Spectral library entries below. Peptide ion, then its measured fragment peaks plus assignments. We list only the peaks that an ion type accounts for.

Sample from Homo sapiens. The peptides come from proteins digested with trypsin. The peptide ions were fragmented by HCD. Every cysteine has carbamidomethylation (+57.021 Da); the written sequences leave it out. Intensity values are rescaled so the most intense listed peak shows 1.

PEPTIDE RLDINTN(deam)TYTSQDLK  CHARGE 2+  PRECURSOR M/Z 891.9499
129.102; 0.478 (y1-H2O) / 130.086; 0.326 (y1-NH3) / 136.076; 0.173 (immonium Y) / 147.113; 0.481 (y1) / 216.098; 0.128 (int(NT)) / 242.185; 0.176 (y2-H2O) /
244.093; 0.163 (int(QD)) / 260.197; 1.000 (y2) / 270.193; 0.106 (b2) / 331.125; 0.337 (int(NTN(deam))) / 368.192; 0.093 (b3-NH3) / 375.224; 0.273 (y3) /
385.219; 0.875 (b3) / 432.173; 0.224 (int(NTN(deam)T)) / 485.272; 0.078 (y4-H2O) / 486.257; 0.104 (y4-NH3) / 498.304; 0.194 (b4) / 503.283; 0.092 (y4) /
588.290; 0.093 (b10-H2O++) / 590.314; 0.280 (y5) / 597.298; 0.083 (b10++) / 612.346; 0.205 (b5) / 685.398; 0.068 (a6) / 691.362; 0.240 (y6) /
713.396; 0.149 (b6) / 811.403; 0.108 (b7-NH3) / 828.422; 0.766 (b7) / 854.422; 0.105 (y7) / 882.944; 0.308 (precursor-H2O++) / 883.440; 0.387 (precursor-NH3++) /
911.465; 0.146 (b8-H2O) / 929.474; 0.315 (b8) / 955.474; 0.206 (y8) / 1064.543; 0.151 (a9) / 1074.523; 0.076 (b9-H2O) / 1075.505; 0.073 (b9-NH3) /
1092.538; 0.427 (b9) / 1175.576; 0.173 (b10-H2O) / 1193.590; 0.227 (b10) / 1262.598; 0.099 (b11-H2O) / 1280.623; 0.123 (b11) / 1380.681; 0.078 (y12-H2O) /
1398.684; 0.141 (y12) / 1408.674; 0.128 (b12) / 1505.700; 0.129 (b13-H2O) / 1506.691; 0.136 (b13-NH3) / 1523.703; 0.938 (b13) / 1636.795; 0.156 (b14)
Estimated confidence: 0.99

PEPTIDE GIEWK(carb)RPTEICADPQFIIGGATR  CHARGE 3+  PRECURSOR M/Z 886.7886
102.055; 0.055 (immonium E) / 133.043; 0.080 (immonium C(cam)) / 143.118; 0.314 (a2) / 159.092; 0.086 (immonium W) / 171.113; 0.147 (b2) / 175.119; 0.090 (y1) /
198.124; 0.045 (int(PQ-CO)) / 226.119; 0.382 (int(PQ)) / 232.075; 0.043 (int(CA)) / 274.122; 0.033 (int(IC)) / 300.155; 0.107 (b3) / 328.150; 0.037 (int(PTE)) /
341.145; 0.033 (int(DPQ)) / 347.102; 0.208 (int(CAD)) / 373.187; 0.128 (int(PQF)) / 404.225; 0.092 (y4) / 460.185; 0.065 (int(ICAD)) / 461.246; 0.545 (y5) /
486.236; 0.030 (b4) / 486.271; 0.070 (int(PQFI)) / 530.301; 0.164 (y10++) / 570.795; 0.030 (b9++) / 574.331; 0.508 (y6) / 599.354; 0.039 (int(PQFII)) /
687.415; 0.466 (y7) / 813.437; 0.111 (b6) / 834.484; 0.537 (y8) / 945.516; 0.059 (y9-NH3) / 962.541; 0.104 (y9) / 1042.567; 0.045 (y10-NH3) /
1059.594; 1.000 (y10) / 1140.581; 0.107 (b9) / 1174.620; 0.159 (y11) / 1245.657; 0.117 (y12) / 1253.663; 0.101 (b10) / 1405.693; 0.033 (y13) /
1599.757; 0.084 (b13) / 1600.757; 0.096 (b13 13C)
Estimated confidence: 0.90
Also possible: (carb)-GIEWKRPTEICADPQFIIGGATR	0.05

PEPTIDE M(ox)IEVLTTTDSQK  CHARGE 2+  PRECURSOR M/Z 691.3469
129.103; 0.061 (y1-H2O) / 130.086; 0.034 (y1-NH3) / 147.113; 0.058 (y1) / 197.129; 0.178 (b2-CH4SO) / 233.132; 1.000 (a2) / 258.143; 0.036 (y2-NH3) /
261.127; 0.570 (b2) / 326.172; 0.252 (b3-CH4SO) / 362.201; 0.290 (y3) / 390.169; 0.598 (b3) / 425.237; 0.095 (b4-CH4SO) / 477.227; 0.069 (y4) /
489.239; 0.059 (b4) / 552.279; 0.050 (y10-H2O++) / 578.278; 0.075 (y5) / 679.325; 0.257 (y6) / 780.370; 0.341 (y7) / 875.449; 0.062 (y8-H2O) /
893.457; 0.594 (y8) / 992.518; 0.335 (y9) / 1121.564; 0.265 (y10)
Estimated confidence: 0.99

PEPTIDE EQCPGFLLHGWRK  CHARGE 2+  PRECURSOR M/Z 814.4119
120.081; 0.123 (immonium F) / 129.102; 0.299 (y1-H2O) / 133.043; 0.533 (immonium C(cam)) / 147.113; 0.419 (y1) / 240.099; 0.146 (b2-H2O) / 258.109; 0.257 (b2) /
303.214; 0.094 (y2) / 400.130; 0.368 (b3-H2O) / 418.141; 0.303 (b3) / 546.316; 0.277 (y4) / 605.846; 0.358 (y10++) / 683.376; 0.395 (y5) /
685.861; 0.636 (y11++) / 732.350; 0.102 (b12-H2O++) / 741.362; 0.154 (b12++) / 909.540; 0.155 (y7) / 1113.634; 0.117 (y9) / 1210.680; 1.000 (y10) /
1370.727; 0.098 (y11)
Estimated confidence: 0.99